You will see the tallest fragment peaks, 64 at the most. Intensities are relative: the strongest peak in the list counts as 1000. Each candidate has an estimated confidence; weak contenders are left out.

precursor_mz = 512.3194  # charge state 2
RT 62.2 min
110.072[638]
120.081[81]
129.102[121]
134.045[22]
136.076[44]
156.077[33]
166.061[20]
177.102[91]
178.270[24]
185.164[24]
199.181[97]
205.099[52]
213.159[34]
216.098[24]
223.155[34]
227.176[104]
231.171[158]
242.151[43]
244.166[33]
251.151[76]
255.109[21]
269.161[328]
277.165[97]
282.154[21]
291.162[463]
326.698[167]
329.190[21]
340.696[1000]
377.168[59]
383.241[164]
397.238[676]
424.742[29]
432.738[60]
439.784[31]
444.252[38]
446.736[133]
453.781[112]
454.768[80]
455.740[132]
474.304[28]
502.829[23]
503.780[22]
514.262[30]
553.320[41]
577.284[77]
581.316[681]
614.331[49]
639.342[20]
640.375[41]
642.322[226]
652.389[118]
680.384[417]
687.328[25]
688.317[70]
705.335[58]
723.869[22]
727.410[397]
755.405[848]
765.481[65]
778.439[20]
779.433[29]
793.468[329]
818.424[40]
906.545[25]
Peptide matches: {"SRLSHVLLV": 0.90}
Formula: C46H82N14O12 | Error: +0.6 ppm | Cleavages seen: 5 of 8 | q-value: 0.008 | From protein: F-box only protein 38 (FBXO38, Q6PIJ6) | Taxon: Homo sapiens | Order not fixed by the main ion series: S1-S4
Identified fragments: 110.072 immonium H, 199.181 internal LL-CO, 213.159 y2-H2O+, 227.176 internal LL, 231.171 y2+, 282.154 b5-H2O++, 291.162 b5++, 340.696 b6++, 397.238 b7++, 444.252 b4+, 453.781 b8++, 553.320 a5+, 581.316 b5+, 652.389 a6+, 680.384 b6+, 793.468 b7+, 906.545 b8+

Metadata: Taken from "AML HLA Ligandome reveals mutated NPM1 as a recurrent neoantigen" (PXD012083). Biological source: Homo sapiens. A protease was not used on the sample before the peptides were measured. Fragmentation was carried out by HCD.